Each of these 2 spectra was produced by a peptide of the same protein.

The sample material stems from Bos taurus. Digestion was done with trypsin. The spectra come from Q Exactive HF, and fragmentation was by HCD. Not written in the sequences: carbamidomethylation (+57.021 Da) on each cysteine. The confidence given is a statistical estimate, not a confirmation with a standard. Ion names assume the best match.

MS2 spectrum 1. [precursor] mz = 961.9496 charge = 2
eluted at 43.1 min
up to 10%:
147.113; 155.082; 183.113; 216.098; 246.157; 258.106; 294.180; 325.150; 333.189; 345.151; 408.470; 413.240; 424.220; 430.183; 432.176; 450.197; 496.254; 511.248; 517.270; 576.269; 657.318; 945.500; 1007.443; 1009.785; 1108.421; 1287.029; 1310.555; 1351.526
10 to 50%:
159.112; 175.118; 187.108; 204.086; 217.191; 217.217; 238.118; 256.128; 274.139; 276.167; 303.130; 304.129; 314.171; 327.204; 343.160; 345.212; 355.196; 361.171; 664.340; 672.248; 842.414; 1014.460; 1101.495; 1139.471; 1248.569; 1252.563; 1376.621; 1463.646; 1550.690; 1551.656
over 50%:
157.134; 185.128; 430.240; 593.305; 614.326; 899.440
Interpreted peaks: y6 at 614.326; y9 at 899.440; y4 at 430.240; y12 at 1248.569; b3-H2O at 256.128; y11 at 1101.495; y15 at 1550.690; y14 at 1463.646; y8 at 842.414; y10 at 1014.460; y1 at 175.118; a2 at 159.112; b2 at 187.108; b4-H2O at 355.196; b3 at 274.139; y13 at 1376.621; internal SPSA at 343.160; internal SSVS at 361.171; internal SSQ at 303.130; y5 at 517.270; b7-H2O at 657.318; y2 at 246.157; internal SSQF at 450.197; y3 at 333.189; b10-NH3 at 1007.443; internal GP at 155.082; internal SQ at 216.098
Leading candidate: VSSVSSQFSDGPMPSPSAR (almost certain, 99%)

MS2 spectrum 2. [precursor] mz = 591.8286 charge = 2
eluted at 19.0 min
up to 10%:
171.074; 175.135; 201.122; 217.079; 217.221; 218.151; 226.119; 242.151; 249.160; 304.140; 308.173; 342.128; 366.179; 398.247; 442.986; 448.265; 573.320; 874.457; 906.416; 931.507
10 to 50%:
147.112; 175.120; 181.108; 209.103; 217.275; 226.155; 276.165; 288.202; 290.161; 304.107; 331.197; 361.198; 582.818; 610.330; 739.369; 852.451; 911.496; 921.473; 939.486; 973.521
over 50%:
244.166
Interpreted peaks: y2 at 244.166; b8 at 939.486; y1 at 147.112; b6 at 739.369; y2-H2O at 226.155; b7 at 852.451; b5 at 610.330; a8 at 911.496; b8-H2O at 921.473; y3 at 331.197; prec-H2O 2+ at 582.818; b3 at 398.247; y5 at 573.320; internal LS at 201.122; internal QP at 226.119; internal LQ at 242.151; internal PDE at 342.128
Leading candidate: RLQPDELSPK (almost certain, 99%)

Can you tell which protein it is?
Protein tyrosine phosphatase receptor type N2 (PTPRN2, F1MDF8).

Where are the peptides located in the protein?
RLQPDELSPK (220-229), VSSVSSQFSDGPMPSPSAR (673-691).

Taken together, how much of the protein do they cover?
3% (29 of 998 residues).